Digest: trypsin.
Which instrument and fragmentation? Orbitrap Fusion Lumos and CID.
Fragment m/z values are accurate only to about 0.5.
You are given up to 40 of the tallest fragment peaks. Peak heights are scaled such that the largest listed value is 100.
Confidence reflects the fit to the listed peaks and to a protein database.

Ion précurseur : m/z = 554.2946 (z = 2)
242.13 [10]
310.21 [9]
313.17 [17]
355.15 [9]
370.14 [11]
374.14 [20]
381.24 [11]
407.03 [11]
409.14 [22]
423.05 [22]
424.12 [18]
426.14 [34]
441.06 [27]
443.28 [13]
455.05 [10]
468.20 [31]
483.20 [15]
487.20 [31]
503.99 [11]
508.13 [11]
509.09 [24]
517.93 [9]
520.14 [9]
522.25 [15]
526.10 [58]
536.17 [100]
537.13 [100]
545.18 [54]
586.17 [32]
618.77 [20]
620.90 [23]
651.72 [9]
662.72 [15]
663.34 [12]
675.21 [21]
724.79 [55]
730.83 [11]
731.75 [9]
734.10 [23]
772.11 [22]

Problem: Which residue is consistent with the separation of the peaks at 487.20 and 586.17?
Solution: Subtraction gives 98.97, which matches the residue mass of valine (V) (99.07).

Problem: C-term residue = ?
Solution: Lysine (K).

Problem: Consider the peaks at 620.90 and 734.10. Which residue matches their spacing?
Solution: The match is leucine or isoleucine (L/I): gap 113.20, residue mass 113.08.

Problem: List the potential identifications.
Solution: GDYWVLNLK, high

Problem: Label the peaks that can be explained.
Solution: 374.14 y3 | 468.20 y7(2+) | 487.20 y4 | 503.99 b4-H2O | 526.10 y8(2+) | 545.18 parent-H2O(2+) | 586.17 y5 | 620.90 b5 | 734.10 b6 | 772.11 y6